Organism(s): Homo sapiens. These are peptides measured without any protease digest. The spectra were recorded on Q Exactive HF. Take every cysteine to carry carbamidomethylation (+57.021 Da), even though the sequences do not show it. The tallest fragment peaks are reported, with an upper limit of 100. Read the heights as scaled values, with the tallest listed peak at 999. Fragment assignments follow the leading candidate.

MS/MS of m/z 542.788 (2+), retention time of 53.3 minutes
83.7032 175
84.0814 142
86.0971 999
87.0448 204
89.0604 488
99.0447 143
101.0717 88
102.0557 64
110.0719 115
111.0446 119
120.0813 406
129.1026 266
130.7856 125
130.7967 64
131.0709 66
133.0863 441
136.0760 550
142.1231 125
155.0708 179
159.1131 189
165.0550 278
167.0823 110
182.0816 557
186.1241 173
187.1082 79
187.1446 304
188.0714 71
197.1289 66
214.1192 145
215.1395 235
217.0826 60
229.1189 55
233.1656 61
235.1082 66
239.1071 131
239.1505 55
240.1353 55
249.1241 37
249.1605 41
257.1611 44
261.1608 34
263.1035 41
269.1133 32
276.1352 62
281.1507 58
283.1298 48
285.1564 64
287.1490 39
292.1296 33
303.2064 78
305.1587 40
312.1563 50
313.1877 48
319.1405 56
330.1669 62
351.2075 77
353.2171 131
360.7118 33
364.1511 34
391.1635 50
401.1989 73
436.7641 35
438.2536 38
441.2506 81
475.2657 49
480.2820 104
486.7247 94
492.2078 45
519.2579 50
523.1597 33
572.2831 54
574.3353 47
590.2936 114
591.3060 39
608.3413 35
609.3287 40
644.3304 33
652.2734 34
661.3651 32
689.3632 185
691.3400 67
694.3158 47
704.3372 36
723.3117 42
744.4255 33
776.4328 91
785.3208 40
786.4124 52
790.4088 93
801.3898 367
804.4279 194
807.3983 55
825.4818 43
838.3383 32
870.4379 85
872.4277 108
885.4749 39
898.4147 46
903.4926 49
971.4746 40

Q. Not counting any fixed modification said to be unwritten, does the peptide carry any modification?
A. No, nothing to report.

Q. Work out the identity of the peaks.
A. 182.0816 = y_1, 281.1507 = y_2, 480.2820 = y_4, 608.3413 = y_5, 870.4379 = y_7, 215.1395 = b_2, 330.1669 = b_3, 804.4279 = b_7, 903.4926 = b_8, 197.1289 = b_2-H2O, 312.1563 = b_3-H2O, 786.4124 = b_7-H2O, 187.1446 = a_2, 776.4328 = a_7, 364.1511 = int(TDF), 391.1635 = int(DFQ), 475.2657 = int(FQKA), 492.2078 = int(TDFQ), 519.2579 = int(DFQK), 84.0814 = imm K-NH3, 86.0971 = imm L/I, 101.0717 = imm Q, 120.0813 = imm F, 136.0760 = imm Y

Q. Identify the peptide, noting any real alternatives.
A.
#1 LTDFQKAVY	99%

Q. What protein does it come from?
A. DNA excision repair protein ERCC-6-like 2 (ERCC6L2, Q5T890), residues 392 to 400.

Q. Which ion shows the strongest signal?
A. The peak at m/z 86.0971 is assigned to imm L/I, which represents the immonium ion of leucine or isoleucine.

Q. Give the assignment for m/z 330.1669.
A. The signal at m/z 330.1669 is annotated b_3: the first 3 residues (LTD), charge 1+.